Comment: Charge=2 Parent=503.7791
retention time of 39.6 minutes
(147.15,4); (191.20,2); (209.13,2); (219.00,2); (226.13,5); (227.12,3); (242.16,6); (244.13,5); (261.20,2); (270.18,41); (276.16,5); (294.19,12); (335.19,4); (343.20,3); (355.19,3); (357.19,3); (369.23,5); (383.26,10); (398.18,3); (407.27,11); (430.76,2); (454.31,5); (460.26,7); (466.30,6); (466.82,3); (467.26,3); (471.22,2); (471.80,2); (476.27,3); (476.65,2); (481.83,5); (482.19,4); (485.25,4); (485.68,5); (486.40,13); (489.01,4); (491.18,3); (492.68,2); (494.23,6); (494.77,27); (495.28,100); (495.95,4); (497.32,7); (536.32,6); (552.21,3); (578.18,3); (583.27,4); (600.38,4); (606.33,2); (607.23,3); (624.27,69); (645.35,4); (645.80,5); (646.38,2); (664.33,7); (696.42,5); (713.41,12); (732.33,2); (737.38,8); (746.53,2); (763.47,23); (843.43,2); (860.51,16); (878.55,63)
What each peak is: 147.15 is y1, 294.19 is y2, 407.27 is y3, 536.32 is y4, 664.33 is y5, 763.47 is y6, 878.55 is y7, 244.13 is b2, 343.20 is b3, 471.22 is b4, 600.38 is b5, 713.41 is b6, 860.51 is b7, 276.16 is y2-H2O, 226.13 is b2-H2O, 454.31 is b4-NH3, 583.27 is b5-NH3, 696.42 is b6-NH3, 843.43 is b7-NH3, 494.77 is prec-H2O²⁺
Match: KDVQEIFK (99%)
Mods: none; Molecular formula: C46H75N11O14; Monoisotopic mass: 1005.5495 Da; Precursor mass error: -5.8 ppm; Bonds covered: 7 of 7; Protein match: RNA helicase (AB1Y20_005435, A0AB34J456); Organism: Prymnesium parvum; Measured neutral mass: 1005.544 Da; Residues the ladder does not order: none

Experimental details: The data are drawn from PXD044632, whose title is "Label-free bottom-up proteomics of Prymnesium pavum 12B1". Sampled organism(s): Prymnesium parvum. Conditions of this sample: strain: 12B1; material: lyophilized cell pellet; extract: tryptic peptides (urea/SDS lysate). Digestion: trypsin. Data were collected with CID fragmentation on Orbitrap Fusion. Low-resolution MS/MS; allow 0.5 m/z on fragment masses.